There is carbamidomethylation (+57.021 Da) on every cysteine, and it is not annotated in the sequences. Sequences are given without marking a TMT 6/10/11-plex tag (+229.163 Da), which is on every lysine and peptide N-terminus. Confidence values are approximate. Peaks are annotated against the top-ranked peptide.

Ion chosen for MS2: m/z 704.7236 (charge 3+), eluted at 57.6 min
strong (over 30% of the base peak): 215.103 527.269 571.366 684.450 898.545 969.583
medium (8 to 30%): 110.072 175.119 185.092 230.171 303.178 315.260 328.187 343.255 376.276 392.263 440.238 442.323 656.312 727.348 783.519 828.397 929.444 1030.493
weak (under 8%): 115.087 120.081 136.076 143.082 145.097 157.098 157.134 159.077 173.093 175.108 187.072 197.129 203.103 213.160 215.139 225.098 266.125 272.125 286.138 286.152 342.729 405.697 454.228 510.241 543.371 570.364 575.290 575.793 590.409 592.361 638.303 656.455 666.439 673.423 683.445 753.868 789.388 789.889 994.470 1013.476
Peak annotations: 175.119 is y1+ +R, 303.178 is y2+ +Q, 440.238 is y3+ +H, 527.269 is y4+ +S, 656.312 is y5+ +Q(deam), 727.348 is y6+ +A, 828.397 is y7+ +T, 929.444 is y8+ +T, 1030.493 is y9+ +T, 343.255 is b1+ +I, 442.323 is b2+ +V, 571.366 is b3+ +E, 684.450 is b4+ +I, 783.519 is b5+ +V, 898.545 is b6+ +D, 969.583 is b7+ +A, 286.152 is y2-NH3+, 510.241 is y4-NH3+, 638.303 is y5-H2O+, 405.697 is y7-H2O++, 1013.476 is y9-NH3+, 666.439 is b4-H2O+, 315.260 is a1+, 543.371 is a3+, 656.455 is a4+, 145.097 is int. TA-CO, 159.077 is int. DA-CO, 173.093 is int. TA, 175.108 is int. TT-CO, 185.092 is int. TT-H2O, 187.072 is int. DA, 197.129 is int. IT-H2O, 203.103 is int. TT, 213.160 is int. IV, 215.103 is int. VD, 215.139 is int. IT, 225.098 is int. SH, 266.125 is int. HQ, 286.138 is int. VDA, 328.187 is int. IVD, 110.072 is imm. H, 230.171 is tag ion
Match: IVEIVDAITTTAQ(deam)SHQR - 0.99
Mass error: +3.0 ppm
Share of listed intensity explained: 87%
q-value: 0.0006
Precursor neutral mass: 2111.149 Da
Order not fixed by the main ion series: none

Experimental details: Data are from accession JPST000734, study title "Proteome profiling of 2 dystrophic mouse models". Biological source: Mus musculus. Sample conditions: strain: C57BL/6 background; material: tibialis anterior muscle; health: mixed: healthy and Duchenne muscular dystrophy models; time: 16 weeks of age; multiplexed genotypes: wild type, mdx, mdx52 (3 mice each); fraction: IEF fraction 57. Digestion of the proteins employed trypsin. Peptides were fragmented with HCD and the spectra were recorded on Q Exactive.